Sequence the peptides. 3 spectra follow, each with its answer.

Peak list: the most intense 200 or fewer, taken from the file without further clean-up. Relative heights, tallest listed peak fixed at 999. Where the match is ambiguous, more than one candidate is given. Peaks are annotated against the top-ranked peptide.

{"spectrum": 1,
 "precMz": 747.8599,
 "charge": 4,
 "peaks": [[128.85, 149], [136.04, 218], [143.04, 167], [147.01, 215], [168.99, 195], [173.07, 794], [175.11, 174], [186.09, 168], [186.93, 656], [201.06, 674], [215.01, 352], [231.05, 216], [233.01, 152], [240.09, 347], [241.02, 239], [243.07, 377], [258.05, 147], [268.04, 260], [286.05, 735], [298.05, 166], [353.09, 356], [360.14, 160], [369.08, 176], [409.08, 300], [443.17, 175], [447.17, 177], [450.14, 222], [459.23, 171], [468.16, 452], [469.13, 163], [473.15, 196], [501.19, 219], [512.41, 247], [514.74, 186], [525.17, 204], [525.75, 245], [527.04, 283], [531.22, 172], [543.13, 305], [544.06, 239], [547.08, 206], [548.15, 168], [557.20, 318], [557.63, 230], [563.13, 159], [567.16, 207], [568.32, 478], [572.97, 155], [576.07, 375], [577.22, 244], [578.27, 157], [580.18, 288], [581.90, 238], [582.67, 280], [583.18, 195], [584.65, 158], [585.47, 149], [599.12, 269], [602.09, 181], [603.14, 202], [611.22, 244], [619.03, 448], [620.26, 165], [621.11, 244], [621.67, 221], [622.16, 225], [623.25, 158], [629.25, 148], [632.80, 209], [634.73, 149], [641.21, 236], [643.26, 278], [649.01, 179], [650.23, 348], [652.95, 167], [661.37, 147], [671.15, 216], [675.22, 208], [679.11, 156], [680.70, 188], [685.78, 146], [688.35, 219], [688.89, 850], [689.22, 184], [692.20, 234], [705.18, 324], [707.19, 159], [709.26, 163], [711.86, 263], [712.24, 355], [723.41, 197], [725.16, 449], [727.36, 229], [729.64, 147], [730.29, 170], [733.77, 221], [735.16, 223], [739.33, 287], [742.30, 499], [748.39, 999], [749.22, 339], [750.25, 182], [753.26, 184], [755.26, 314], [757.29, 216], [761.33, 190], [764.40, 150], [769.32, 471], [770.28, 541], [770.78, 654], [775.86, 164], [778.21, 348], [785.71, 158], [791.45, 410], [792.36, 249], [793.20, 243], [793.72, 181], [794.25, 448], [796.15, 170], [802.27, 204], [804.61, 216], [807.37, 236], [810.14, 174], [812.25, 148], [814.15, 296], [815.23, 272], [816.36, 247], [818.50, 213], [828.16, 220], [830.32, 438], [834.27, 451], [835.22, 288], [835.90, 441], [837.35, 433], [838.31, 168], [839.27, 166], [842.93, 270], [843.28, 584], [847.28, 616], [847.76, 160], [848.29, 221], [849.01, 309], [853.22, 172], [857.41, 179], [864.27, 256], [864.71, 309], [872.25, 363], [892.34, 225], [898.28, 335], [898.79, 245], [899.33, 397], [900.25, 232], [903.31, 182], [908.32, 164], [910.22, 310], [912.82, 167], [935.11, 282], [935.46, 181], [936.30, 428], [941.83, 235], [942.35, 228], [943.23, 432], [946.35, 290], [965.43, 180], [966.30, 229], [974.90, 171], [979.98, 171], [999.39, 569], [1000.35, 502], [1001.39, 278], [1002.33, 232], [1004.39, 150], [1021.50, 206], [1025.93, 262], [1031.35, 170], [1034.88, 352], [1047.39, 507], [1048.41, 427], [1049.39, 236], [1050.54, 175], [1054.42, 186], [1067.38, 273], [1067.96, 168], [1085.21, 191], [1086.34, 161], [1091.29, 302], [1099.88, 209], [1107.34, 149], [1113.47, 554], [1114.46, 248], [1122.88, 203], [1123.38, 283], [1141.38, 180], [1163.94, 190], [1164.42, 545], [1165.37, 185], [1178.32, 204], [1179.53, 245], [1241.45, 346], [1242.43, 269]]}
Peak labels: b3 = 286.05, b2 = 186.93, y8 = 999.39, y6 = 769.32, y5 = 712.24, y10 = 1241.45, y7 = 898.28, y3 = 409.08, y10 isotope = 1242.43, y1 = 147.01, b14²⁺ = 753.26, b8 = 857.41, a3 = 258.05
Candidate: EGVISLEEGKSM[Oxidation]QTELEITEGM[Oxidation]RFDK
Certainty: confident, 99%
Mass error: +0.0 ppm
Protein: Chaperonin GroEL 2 (groEL2, Q10WQ4)
Residues the ladder does not order: E1-G2, I4-E8, G9-T14, E15-L16, E17-I18, M22-R23, F24-D25

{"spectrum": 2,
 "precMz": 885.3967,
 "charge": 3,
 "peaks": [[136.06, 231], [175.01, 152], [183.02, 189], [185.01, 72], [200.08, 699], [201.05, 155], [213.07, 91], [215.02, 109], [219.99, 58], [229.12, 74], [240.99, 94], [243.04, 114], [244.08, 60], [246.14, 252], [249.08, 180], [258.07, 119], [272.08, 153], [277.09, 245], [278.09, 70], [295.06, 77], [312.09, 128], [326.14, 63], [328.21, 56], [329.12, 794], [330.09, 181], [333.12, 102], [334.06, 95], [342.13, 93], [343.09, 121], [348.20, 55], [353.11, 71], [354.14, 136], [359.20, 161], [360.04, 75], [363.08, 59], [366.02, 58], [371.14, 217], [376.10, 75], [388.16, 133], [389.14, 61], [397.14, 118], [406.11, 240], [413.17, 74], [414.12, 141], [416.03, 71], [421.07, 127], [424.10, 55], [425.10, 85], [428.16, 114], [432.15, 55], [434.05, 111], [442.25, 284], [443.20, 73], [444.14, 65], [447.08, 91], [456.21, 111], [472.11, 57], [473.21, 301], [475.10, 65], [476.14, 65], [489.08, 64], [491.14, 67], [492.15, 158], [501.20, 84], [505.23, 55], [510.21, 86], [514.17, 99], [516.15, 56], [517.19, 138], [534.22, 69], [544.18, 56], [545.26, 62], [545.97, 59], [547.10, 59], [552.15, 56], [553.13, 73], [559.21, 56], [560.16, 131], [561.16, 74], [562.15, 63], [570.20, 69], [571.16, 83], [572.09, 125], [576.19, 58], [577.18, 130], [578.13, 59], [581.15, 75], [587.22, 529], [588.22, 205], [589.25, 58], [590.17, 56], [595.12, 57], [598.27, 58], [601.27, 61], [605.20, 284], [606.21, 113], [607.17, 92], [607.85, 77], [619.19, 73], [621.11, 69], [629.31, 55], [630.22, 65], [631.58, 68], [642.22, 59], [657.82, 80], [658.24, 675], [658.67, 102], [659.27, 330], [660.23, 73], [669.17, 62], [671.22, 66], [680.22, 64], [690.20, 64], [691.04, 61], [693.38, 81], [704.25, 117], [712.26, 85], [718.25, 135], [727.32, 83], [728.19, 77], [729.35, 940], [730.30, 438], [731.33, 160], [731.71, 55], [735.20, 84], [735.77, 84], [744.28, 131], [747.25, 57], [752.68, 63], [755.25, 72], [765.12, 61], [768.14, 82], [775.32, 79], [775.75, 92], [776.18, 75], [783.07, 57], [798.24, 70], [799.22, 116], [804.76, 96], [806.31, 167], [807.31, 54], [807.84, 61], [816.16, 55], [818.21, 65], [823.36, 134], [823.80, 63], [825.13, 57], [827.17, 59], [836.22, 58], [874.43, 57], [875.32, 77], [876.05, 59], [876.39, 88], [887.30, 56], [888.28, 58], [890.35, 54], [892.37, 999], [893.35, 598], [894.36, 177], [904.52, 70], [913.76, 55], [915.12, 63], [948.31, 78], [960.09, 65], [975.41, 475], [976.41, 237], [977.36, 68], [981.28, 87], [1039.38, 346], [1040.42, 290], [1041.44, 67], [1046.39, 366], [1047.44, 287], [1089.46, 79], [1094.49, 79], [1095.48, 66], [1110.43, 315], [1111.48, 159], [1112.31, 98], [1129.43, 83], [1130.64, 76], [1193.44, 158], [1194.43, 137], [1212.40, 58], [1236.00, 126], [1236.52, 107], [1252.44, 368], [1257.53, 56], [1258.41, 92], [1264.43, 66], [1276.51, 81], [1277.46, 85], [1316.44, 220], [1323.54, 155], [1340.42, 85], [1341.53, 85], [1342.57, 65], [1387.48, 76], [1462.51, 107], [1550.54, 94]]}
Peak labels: Imm-Y = 136.06, b3 = 359.20, b4-H2O = 428.16, b3-NH3 = 342.13, y12²⁺ = 775.75, y6 = 727.32, y14²⁺ = 904.52
Candidate: MLNSEANSEEHWNAQWFAQAYK
Certainty: fairly confident, 90%
Mass error: +1.0 ppm
Protein: Glycoside hydrolase, family 57 (Tery_2345, Q112K9)
Residues the ladder does not order: M1-N3, S4-S8, H11-W16, F17-K22

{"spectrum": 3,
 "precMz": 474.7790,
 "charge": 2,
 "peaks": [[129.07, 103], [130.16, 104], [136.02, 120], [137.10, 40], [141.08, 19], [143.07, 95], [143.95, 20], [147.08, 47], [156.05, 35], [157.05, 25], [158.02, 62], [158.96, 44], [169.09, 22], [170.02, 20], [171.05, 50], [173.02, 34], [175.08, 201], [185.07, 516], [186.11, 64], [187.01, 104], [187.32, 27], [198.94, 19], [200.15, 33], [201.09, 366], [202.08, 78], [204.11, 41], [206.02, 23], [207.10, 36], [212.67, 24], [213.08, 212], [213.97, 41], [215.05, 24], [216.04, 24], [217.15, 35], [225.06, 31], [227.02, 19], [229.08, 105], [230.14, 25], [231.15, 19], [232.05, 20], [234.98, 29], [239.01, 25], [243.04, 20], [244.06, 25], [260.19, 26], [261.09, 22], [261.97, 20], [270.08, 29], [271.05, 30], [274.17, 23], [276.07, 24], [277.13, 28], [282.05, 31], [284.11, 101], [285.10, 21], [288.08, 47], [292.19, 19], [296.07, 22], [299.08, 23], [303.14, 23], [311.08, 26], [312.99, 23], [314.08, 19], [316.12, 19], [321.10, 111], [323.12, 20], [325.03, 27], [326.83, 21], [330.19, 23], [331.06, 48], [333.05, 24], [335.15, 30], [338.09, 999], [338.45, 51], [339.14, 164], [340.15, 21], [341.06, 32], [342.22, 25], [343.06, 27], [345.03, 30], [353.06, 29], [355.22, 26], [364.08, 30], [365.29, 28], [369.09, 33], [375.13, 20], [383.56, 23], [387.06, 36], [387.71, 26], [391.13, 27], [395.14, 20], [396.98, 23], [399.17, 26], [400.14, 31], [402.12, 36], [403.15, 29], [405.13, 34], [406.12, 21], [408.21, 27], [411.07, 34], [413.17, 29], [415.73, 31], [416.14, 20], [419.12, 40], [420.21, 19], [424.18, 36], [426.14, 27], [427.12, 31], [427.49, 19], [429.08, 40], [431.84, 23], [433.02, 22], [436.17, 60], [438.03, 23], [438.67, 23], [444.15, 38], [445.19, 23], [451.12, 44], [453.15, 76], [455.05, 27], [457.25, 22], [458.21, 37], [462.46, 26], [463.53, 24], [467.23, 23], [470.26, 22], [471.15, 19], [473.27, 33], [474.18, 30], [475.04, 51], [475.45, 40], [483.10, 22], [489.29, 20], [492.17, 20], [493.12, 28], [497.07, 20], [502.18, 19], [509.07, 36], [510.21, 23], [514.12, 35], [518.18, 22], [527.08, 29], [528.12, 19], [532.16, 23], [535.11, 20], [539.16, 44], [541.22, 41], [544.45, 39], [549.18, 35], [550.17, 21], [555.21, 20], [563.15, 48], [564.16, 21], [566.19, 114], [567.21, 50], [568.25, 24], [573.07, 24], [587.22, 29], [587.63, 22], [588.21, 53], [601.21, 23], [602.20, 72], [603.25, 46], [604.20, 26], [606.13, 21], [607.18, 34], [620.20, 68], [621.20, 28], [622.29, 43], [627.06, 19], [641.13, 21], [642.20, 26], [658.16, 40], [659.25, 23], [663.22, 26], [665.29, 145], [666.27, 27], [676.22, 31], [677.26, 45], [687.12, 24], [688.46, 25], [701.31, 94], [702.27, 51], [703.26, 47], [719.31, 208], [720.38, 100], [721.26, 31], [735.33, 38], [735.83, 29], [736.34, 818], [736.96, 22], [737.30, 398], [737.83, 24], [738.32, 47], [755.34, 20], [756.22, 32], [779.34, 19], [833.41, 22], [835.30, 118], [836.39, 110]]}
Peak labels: y2 = 338.09, y6 = 736.34, a2 = 185.07, b2 = 213.08, y6-NH3 = 719.31, y1 = 175.08, Imm-Y = 136.02, y4 = 566.19, y2-NH3 = 321.10, y4²⁺ = 284.11, y6-NH3 isotope = 720.38, y4 isotope = 567.21, b3 = 270.08
Candidate: VIGLDIYR
Certainty: fairly confident, 95%
Mass error: -0.6 ppm
Residues the ladder does not order: V1-I2, D5-I6

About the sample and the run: The biological source of the sample is Trichodesmium erythraeum IMS101. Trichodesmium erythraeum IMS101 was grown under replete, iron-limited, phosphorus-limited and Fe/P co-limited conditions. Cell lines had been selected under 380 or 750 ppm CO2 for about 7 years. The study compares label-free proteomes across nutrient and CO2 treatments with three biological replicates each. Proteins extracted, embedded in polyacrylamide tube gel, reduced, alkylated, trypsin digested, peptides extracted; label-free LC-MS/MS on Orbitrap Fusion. Protease used: trypsin. For these measurements the instrument was Orbitrap Fusion. The fragment scans are low resolution (about ±0.5 m/z).